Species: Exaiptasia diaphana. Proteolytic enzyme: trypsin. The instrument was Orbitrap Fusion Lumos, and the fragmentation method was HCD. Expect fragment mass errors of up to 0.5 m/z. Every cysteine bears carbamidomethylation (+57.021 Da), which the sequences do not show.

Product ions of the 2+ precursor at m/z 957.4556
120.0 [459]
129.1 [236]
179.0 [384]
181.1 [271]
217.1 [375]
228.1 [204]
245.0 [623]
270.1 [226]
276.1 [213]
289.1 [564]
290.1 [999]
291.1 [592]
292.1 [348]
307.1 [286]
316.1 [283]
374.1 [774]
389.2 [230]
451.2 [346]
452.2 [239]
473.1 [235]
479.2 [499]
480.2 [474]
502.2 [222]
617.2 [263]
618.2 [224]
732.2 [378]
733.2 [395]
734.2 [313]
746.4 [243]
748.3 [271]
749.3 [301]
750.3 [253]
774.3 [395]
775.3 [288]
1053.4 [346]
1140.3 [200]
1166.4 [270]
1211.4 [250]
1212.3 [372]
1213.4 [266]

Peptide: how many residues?
Number of residues: 16.

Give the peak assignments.
276.1,y2
389.2,y3
502.2,y4
617.2,y5
1053.4,y9
1166.4,y10
245.0,b2
374.1,b3
473.1,b4
748.3,b6
129.1,y1-H2O
217.1,a2
120.0,imm(F)

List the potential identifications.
{"DEEVFQLDSFSDLIEK": "almost certain, 99%"}

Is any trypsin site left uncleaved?
No missed sites.

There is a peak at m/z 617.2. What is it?
At m/z 617.2: y5, corresponding to the last 5 residues (DLIEK), charge 1+.